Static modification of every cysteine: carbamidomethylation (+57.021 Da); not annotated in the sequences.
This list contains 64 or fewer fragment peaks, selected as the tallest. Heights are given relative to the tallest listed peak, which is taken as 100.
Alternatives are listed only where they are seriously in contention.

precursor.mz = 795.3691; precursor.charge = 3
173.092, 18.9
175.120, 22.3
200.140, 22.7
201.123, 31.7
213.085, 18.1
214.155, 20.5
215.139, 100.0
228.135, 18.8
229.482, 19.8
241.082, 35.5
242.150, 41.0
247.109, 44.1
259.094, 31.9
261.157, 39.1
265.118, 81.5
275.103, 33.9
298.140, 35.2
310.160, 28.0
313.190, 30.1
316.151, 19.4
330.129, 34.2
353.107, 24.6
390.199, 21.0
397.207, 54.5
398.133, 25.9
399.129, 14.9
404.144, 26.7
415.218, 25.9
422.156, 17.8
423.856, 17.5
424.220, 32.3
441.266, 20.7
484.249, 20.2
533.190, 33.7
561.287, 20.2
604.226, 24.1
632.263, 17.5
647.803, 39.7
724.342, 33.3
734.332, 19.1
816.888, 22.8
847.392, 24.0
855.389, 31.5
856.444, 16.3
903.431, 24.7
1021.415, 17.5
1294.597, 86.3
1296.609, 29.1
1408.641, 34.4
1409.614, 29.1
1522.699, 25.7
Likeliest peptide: EYEEAIQINPNDIMYHYNK 90%
Mods: none | Formula: C106H154N26O35S | Calculated mass: 2383.0791 Da | Error: +2.7 ppm | Intensity explained: 38% | Backbone bonds with an ion: 8 of 18 | Order taken from the database: E1-E3, E4-I8, P10-I13, N18-K19
Ions assigned:
261.157: y2 +NK
424.220: y3 +Y
561.287: y4 +H
724.342: y5 +Y
855.389: y6 +M
1294.597: y10
647.803: y10^2+
1408.641: y11 +N
422.156: b3 +EYE
816.888: y13-NH3^2+
275.103: b2-H2O
404.144: b3-H2O
533.190: b4-H2O
604.226: b5-H2O
265.118: a2
313.190: int AIQ

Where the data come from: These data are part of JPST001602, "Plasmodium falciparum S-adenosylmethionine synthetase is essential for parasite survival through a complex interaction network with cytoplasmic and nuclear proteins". Conditions of this sample: organism: Plasmodium falciparum; strain: NF54; extract: streptavidin pull-down of biotinylated proteins; method: nanoLC-MS/MS Orbitrap Exploris 480 DDA positive mode. The peptides result from digestion with trypsin. For these spectra the fragmentation method was HCD.